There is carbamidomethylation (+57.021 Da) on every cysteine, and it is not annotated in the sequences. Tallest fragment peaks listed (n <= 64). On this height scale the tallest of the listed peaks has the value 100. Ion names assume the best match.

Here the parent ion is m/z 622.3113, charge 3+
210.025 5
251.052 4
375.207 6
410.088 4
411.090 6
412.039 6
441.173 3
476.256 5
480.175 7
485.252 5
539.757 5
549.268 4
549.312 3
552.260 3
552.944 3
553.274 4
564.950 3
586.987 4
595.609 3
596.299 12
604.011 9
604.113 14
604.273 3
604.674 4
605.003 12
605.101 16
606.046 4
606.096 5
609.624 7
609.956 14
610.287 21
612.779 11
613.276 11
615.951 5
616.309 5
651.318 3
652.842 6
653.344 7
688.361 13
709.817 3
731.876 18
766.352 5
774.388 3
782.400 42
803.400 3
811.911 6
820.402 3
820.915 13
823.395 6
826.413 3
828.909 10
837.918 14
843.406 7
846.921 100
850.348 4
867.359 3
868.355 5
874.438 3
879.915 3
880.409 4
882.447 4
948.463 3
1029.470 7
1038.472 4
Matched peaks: 846.92 -> y14++, 782.40 -> y13++, 731.88 -> y12++, 837.92 -> y14-H2O++, 688.36 -> y11++, 596.30 -> y9++, 653.34 -> y10++ iso1, 652.84 -> y10++, 539.76 -> y8++, 485.25 -> y3, 616.31 -> p-H2O+++, 882.45 -> y15++, 564.95 -> y14+++
Plausible peptides: {"TAETSALIHLNNDFYR": "secure, 99%"}
Mods: none
Elemental formula: C82H125N23O27
Calculated monoisotopic mass: 1863.9115 Da
Mass error: +0.3 ppm
Explained intensity: 43%
Protein match: Poly(ribitol-phosphate) beta-N-acetylglucosaminyltransferase TarS (tarS, A0A0H3JPC6)
Location: 457-472
Cleavage: one end was not made by the enzyme
Order not fixed by the main ion series: H9-D13, F14-R16

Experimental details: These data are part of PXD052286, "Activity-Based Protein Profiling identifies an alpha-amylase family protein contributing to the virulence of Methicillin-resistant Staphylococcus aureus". The sample was taken from Staphylococcus aureus. The sample: strain: USA300 JE2; material: cells; medium: tryptic soy agar with 100 mM MgCl2; time: 24 h growth; extract: streptavidin enrichment of probe-labelled proteins. Protease for the digest: trypsin. MS instrument: LTQ Orbitrap | fragmentation: CID.